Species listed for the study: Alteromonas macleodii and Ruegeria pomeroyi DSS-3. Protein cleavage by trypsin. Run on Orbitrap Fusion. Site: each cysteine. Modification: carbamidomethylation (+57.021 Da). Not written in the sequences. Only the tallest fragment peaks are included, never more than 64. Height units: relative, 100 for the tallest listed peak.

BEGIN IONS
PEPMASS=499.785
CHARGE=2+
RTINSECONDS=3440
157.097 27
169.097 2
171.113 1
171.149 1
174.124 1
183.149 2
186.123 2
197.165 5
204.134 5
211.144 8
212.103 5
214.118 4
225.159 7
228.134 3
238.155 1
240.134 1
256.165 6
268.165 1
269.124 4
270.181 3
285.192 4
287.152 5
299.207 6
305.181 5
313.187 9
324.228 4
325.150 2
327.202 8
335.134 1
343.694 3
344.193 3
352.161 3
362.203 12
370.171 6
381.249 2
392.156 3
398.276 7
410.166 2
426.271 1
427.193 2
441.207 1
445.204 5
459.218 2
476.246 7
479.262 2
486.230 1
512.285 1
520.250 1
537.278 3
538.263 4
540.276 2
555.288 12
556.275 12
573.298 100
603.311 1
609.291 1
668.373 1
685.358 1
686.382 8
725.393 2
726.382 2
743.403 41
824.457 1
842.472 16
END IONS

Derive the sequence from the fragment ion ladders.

The precursor at m/z 499.785, charge 2+, has a neutral mass of 997.555 Da.

y fragments, read from the C-terminus, starting with one water and one proton (19.018):
y2 204.134: +185.116 = a gap consistent with G + K
y3 305.181: +101.047 = T
y4 362.203: +57.022 = G
y5 476.246: +114.043 = N
y6 573.298: +97.052 = P
y7 686.382: +113.084 = L/I
y8 743.403: +57.021 = G
y9 842.472: +99.069 = V
Remainder from the last y ion to MH+: 156.09 = a gap consistent with R, or G + V

b series from the N-terminal end, starting value H+ (1.007):
b 157.097: +156.090 = a gap consistent with R, or G + V
b 256.165: +99.068 = V
b 313.187: +57.022 = G
b 426.271: +113.084 = L/I

Combined: {156.090}VGLPNGT{185.116}. These steps give only the mass of each gap. Any L could be I.

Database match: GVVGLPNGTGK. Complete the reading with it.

Gap 156.090 -> GV (156.090)
Gap 185.116 -> GK (185.116)
Peptide mass: 997.556 Da (calculated).

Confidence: near certain
Peak assignments: 573.298 -> y6+; 743.403 -> y8+; 157.097 -> b2+; 842.472 -> y9+; 362.203 -> y4+; 555.288 -> y6-H2O+; 556.275 -> y6-NH3+; 313.187 -> b4+; 686.382 -> y7+; 211.144 -> internal LP; 476.246 -> y5+; 398.276 -> a5+; 370.171 -> internal PNGT; 256.165 -> b3+; 287.152 -> y6++; 305.181 -> y3+; 204.134 -> y2+; 212.103 -> internal PN; 285.192 -> a4+; 269.124 -> internal PNG; 270.181 -> internal VGL; 344.193 -> y4-H2O+; 343.694 -> y7++; 725.393 -> y8-H2O+; 726.382 -> y8-NH3+; 427.193 -> internal PNGTG; 186.123 -> y2-H2O+; 459.218 -> y5-NH3+; 183.149 -> internal LP-CO; 238.155 -> b3-H2O+; 171.113 -> internal GL; 268.165 -> internal GLP; 668.373 -> y7-H2O+; 824.457 -> y9-H2O+; 426.271 -> b5+